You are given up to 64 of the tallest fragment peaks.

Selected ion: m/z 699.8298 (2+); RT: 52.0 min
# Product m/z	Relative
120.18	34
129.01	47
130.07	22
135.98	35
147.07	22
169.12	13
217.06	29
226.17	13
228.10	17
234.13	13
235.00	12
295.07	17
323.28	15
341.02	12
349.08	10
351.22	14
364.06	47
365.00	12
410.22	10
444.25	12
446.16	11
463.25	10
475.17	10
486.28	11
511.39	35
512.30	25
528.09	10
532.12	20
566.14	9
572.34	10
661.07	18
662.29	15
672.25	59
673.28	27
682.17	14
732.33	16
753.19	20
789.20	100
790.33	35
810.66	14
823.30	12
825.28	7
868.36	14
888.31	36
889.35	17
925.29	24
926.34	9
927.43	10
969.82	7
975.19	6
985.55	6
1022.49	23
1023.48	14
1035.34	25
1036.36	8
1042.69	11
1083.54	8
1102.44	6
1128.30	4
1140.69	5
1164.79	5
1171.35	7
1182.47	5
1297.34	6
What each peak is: F immonium 120.18; y1-H2O 129.01; y1 147.07; b2 217.06; b3 364.06; b3 isotope 365.00; y5 475.17; b4 511.39; y6 532.12; y7 661.07; y8 732.33; y9 789.20; y9 isotope 790.33; y10 888.31; y10 isotope 889.35; y11 1035.34; y11 isotope 1036.36; y12 1182.47; y13 1297.34
Peptide: TDFFVGAEGGAAEK - 0.99
Mods: none; Molecular formula: C62H91N15O22; Precursor mass error: -0.9 ppm; Share of listed intensity explained: 45%; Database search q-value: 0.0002; Protein's organism: Xenopus laevis; Observed mass: 1397.645 Da; Residues the ladder does not order: G10-E13

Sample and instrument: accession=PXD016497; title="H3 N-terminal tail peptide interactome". In terms of species, the sample is from Xenopus laevis. Streptavidin beads carrying biotinylated H3.3 tail peptides incubated with interphase or mitotic egg extracts, washed, on-bead trypsin/LysC digestion, C18 StageTip desalting; RSLCnano nanoLC coupled to an Orbitrap Fusion Tribrid; Sequest HF search (Proteome Discoverer). Sample details: material: egg extract; extract: biotinylated H3.3 N-terminal tail peptide pull-down, streptavidin beads. For digestion, trypsin was used. The technique used to fragment the peptides was HCD. Fragments were measured at unit resolution, so match them within 0.5 m/z.